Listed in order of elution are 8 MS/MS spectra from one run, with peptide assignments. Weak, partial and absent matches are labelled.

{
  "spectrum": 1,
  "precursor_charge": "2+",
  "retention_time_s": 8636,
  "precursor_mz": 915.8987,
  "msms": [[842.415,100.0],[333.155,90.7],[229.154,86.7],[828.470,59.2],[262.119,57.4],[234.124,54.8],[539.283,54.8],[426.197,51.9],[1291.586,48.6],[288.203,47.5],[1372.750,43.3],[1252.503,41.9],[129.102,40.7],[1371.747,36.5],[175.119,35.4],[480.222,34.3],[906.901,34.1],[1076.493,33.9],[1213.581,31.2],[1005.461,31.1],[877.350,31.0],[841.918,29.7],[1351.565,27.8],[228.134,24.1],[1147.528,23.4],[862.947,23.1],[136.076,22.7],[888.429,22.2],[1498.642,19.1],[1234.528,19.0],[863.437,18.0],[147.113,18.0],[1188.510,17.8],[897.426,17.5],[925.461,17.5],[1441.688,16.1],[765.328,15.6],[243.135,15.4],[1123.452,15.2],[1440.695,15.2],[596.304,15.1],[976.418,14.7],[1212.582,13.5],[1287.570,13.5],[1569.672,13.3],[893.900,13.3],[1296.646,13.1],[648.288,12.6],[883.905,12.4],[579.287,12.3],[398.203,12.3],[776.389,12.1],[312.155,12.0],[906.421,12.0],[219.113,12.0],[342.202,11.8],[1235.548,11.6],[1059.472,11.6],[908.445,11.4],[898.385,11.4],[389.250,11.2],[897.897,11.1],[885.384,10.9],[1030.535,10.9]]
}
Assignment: [Carbamidomethyl]-GFAFVEM[Oxidation]VNDEDEQK
Posterior probability: 65%
Peaks accounted for: 129.102 y1-18, 147.113 y1, 234.124 a2, 262.119 b2, 333.155 b3, 480.222 b4, 579.287 b5, 648.288 y5, 877.350 y7, 906.901 parent-18^2, 976.418 y8, 1123.452 y9, 1252.503 y10, 1287.570 y11-64, 1351.565 y11, 1498.642 y12, 1569.672 y13

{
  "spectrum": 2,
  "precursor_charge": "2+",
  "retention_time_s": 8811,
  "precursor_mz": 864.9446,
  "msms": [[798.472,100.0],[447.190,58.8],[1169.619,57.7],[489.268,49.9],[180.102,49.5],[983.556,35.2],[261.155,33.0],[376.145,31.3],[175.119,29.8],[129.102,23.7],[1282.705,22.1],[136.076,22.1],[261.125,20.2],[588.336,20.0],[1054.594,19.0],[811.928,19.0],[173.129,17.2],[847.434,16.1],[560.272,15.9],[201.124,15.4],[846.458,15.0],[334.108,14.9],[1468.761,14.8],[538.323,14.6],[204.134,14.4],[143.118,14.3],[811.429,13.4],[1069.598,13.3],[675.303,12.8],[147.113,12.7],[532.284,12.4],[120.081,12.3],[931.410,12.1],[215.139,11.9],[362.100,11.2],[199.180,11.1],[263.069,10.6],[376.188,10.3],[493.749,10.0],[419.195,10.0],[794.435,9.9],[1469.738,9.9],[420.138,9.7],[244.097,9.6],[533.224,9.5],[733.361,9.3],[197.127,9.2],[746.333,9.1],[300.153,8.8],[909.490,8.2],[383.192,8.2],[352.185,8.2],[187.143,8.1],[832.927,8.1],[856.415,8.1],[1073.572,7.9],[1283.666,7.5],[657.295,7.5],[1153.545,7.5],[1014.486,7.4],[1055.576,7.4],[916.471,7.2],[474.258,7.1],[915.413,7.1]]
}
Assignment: LM[Oxidation]DAIDAGQPLVLD[Carbamidomethyl]GK
Posterior probability: 70%
Peaks accounted for: 129.102 y1-18, 147.113 y1, 197.127 b2-64, 204.134 y2, 261.125 b2, 263.069 M[Oxidation]D internal, 300.153 DAI internal, 334.108 M[Oxidation]DA internal, 376.188 y3, 383.192 b4-64, 419.195 a4, 447.190 b4, 489.268 y4, 532.284 a5, 560.272 b5, 588.336 y5, 657.295 b6-18, 675.303 b6, 746.333 b7, 798.472 y7, 909.490 y8-17, 931.410 b9, 983.556 y9, 1054.594 y10, 1169.619 y11, 1282.705 y12, 1468.761 y14

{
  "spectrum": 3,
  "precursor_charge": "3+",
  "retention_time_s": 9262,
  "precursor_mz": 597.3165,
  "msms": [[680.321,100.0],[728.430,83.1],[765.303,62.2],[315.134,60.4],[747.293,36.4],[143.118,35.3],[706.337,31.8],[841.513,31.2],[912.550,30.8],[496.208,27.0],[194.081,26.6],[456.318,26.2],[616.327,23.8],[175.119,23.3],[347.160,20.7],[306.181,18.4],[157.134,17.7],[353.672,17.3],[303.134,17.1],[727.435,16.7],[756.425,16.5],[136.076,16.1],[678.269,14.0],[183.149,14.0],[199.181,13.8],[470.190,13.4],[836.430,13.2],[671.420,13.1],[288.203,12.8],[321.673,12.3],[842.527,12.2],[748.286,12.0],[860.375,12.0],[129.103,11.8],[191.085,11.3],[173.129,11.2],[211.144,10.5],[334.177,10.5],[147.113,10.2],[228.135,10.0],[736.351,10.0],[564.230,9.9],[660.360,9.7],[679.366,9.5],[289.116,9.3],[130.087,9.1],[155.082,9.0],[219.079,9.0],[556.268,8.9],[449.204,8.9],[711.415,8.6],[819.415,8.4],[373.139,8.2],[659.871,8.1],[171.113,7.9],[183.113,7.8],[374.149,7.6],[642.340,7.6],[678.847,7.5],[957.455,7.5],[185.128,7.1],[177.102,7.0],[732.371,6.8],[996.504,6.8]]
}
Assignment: [Carbamidomethyl]-IYDDNSLAIGNTPLVK
Posterior probability: 90%
Peaks accounted for: 129.103 y1-18, 130.087 y1-17, 136.076 imm. Y, 143.118 a1, 147.113 y1, 171.113 b1, 306.181 a2, 334.177 b2, 449.204 b3, 456.318 y4, 564.230 b4, 678.269 b5, 728.430 y7, 747.293 b6-18, 748.286 b6-17, 765.303 b6, 841.513 y8, 860.375 b7-18, 912.550 y9

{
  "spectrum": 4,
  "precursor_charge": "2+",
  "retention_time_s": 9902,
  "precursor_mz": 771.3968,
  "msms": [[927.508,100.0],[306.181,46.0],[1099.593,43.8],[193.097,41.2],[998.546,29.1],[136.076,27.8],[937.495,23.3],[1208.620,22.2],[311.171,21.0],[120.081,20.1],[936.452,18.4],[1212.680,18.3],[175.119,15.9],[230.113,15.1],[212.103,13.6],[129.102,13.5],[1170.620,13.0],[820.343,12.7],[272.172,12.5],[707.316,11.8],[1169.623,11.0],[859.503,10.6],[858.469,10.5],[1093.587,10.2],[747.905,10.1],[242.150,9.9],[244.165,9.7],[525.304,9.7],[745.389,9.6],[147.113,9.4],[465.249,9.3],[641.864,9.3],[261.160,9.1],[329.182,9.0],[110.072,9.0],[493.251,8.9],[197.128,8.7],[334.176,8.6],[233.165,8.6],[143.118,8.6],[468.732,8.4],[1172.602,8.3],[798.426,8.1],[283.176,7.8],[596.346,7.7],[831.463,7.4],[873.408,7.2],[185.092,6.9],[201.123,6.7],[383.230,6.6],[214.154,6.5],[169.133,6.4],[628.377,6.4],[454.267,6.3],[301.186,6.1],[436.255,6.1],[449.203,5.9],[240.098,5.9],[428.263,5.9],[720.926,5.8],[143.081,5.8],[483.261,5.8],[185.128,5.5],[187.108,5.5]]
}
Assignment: [Carbamidomethyl]-YIDGVGTMSLSITK
Posterior probability: 35%
Peaks accounted for: 129.102 y1-18, 136.076 imm. Y, 147.113 y1, 193.097 a1, 306.181 a2, 334.176 b2, 449.203 b3, 937.495 y9, 1093.587 y11, 1208.620 y12

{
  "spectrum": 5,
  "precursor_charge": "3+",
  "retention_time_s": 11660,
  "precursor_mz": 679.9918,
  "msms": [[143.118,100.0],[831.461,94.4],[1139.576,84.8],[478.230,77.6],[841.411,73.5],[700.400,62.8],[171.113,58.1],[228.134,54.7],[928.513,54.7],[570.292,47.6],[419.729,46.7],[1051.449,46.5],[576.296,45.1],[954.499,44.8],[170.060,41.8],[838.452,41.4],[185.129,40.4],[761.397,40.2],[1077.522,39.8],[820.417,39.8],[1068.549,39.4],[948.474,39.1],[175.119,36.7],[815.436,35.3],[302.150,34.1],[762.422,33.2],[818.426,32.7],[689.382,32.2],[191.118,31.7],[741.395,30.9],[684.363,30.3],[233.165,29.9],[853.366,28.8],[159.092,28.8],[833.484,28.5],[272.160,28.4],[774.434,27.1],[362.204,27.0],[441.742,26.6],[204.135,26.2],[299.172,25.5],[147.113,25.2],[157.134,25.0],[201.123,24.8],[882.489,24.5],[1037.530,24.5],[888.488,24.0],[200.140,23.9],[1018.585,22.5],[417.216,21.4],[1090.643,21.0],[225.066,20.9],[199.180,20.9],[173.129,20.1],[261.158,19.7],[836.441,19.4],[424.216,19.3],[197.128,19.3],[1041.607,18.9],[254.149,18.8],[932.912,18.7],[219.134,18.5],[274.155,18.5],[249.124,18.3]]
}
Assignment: AFTNSMQAFSSTWTLGTGK picked at isotope +3
Posterior probability: 45%
Could also be: AFTN[Deamidated]SMQAFSSTWTLGTGK picked at isotope +2 15%; AFTNSMQ[Deamidated]AFSSTWTLGTGK picked at isotope +2 5%
Peaks accounted for (first sequence): 147.113 y1, 159.092 imm. W, 191.118 a2, 204.135 y2, 302.150 b3-18, 362.204 y4, 762.422 y7, 1037.530 y10

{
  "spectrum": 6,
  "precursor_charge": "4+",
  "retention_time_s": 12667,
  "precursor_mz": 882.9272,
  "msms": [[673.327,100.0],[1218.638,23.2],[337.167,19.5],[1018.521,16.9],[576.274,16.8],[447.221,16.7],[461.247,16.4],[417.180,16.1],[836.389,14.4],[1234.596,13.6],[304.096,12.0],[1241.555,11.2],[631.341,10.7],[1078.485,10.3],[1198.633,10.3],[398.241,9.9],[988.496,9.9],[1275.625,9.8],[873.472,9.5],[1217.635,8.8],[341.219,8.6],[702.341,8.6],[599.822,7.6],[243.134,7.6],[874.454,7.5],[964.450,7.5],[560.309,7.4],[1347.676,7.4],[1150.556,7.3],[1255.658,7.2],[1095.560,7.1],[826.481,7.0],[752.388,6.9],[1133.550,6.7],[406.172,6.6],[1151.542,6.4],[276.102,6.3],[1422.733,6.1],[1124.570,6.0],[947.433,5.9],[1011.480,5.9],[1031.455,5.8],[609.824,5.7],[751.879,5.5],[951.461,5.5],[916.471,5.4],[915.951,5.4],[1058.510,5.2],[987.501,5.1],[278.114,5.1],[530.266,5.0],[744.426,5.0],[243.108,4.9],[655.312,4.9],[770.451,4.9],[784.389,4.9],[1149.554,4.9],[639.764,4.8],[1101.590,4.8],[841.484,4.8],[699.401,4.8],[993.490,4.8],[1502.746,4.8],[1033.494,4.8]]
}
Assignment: LEAAEKLAGNYDQVAQEAVDAVYNQYPN[Deamidated]GATGR picked at isotope +2
Posterior probability: 90%
Peaks accounted for: 243.108 NQ internal, 243.134 b2, 278.114 NY internal, 337.167 y7^2, 406.172 YNQ internal, 461.247 y5, 576.274 y6, 655.312 y7-18, 673.327 y7, 702.341 b13^2, 751.879 b14^2, 836.389 y8, 915.951 b17^2, 947.433 y9-17, 951.461 b18^2, 964.450 y9, 1058.510 b20^2, 1078.485 y10, 1241.555 y11, 1275.625 b12, 1502.746 b14

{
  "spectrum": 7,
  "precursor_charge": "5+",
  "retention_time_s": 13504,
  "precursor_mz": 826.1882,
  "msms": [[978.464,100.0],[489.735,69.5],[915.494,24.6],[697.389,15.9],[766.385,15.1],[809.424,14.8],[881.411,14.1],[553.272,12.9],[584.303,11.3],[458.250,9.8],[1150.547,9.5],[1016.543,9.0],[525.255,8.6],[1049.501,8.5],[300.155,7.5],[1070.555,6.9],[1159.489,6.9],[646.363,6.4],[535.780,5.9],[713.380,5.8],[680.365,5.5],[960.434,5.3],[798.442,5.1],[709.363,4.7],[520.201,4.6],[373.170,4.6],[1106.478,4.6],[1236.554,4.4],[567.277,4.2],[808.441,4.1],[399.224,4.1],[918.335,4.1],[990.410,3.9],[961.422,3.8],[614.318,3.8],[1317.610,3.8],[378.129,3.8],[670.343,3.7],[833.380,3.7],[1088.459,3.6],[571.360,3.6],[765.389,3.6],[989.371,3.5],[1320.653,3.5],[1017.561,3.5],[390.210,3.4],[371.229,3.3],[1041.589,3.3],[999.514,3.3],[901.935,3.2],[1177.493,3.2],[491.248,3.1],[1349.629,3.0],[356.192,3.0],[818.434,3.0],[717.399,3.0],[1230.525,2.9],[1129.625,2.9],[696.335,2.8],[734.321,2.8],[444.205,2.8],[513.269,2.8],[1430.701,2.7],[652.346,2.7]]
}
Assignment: LDAVNAITSNASC[Carbamidomethyl]IVSDAVAGIC[Carbamidomethyl]C[Carbamidomethyl]ENTGLTAPN[Deamidated]GGVYTNR
Posterior probability: 99%
Peaks accounted for: 300.155 b3, 356.192 AVNA internal, 371.229 a4, 373.170 VSDA internal, 390.210 y3, 399.224 b4, 489.735 y9^2, 513.269 b5, 525.255 y10^2, 553.272 y4, 567.277 b6-17, 584.303 b6, 652.346 y5, 680.365 b7-17, 697.389 b7, 709.363 y6, 766.385 y7, 798.442 b8, 881.411 y8, 978.464 y9, 999.514 b10, 1049.501 y10, 1070.555 b11, 1150.547 y11, 1317.610 b13, 1320.653 y13, 1430.701 b14

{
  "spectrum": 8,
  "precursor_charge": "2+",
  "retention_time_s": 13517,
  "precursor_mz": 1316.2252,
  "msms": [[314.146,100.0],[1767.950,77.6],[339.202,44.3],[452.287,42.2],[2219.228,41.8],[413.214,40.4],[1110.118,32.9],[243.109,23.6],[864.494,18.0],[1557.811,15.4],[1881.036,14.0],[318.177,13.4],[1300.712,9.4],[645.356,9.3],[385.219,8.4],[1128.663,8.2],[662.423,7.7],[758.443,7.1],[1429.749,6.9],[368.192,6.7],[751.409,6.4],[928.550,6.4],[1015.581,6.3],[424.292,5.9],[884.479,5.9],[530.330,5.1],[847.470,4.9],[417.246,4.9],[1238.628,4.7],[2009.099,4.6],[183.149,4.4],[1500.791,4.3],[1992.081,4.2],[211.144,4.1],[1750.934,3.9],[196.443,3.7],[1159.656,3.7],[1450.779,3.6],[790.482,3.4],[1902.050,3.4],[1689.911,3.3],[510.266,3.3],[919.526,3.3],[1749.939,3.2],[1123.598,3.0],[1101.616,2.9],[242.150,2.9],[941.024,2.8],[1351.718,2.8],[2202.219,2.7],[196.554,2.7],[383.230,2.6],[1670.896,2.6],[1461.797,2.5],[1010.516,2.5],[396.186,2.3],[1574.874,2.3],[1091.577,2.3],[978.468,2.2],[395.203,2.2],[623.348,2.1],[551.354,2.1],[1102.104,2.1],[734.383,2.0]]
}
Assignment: [Carbamidomethyl]-ANAVPIQLPIGAEGDLSGIIDLVGNK
Posterior probability: 70%
Peaks accounted for: 183.149 PI-28 internal, 211.144 PI internal, 242.150 IQ internal, 243.109 b2, 314.146 b3, 318.177 y3, 339.202 PIQ internal, 385.219 a4, 395.203 b4-18, 396.186 b4-17, 413.214 b4, 417.246 y4, 452.287 PIQL internal, 510.266 b5, 530.330 y5, 623.348 b6, 645.356 y6, 662.423 PIQLPI internal, 734.383 b7-17, 751.409 b7, 758.443 y7, 847.470 b8-17, 864.494 b8, 884.479 y18^2, 928.550 y9, 941.024 y19^2, 1015.581 y10, 1110.118 y22^2, 1128.663 y11, 1159.656 y23^2, 1300.712 y13, 1429.749 y14, 1500.791 y15, 1557.811 y16, 1670.896 y17, 1749.939 y18-18, 1750.934 y18-17, 1767.950 y18, 1881.036 y19, 1992.081 y20-17, 2009.099 y20, 2202.219 y22-17, 2219.228 y22

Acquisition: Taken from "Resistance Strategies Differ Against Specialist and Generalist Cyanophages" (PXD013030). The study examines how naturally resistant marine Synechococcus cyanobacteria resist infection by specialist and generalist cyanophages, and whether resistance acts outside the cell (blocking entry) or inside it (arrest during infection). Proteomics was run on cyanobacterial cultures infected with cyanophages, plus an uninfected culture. Sample details: organism: Synechococcus; treatment: cyanophage infection. Proteins were digested with trypsin. Recorded with HCD fragmentation (instrument: Q Exactive).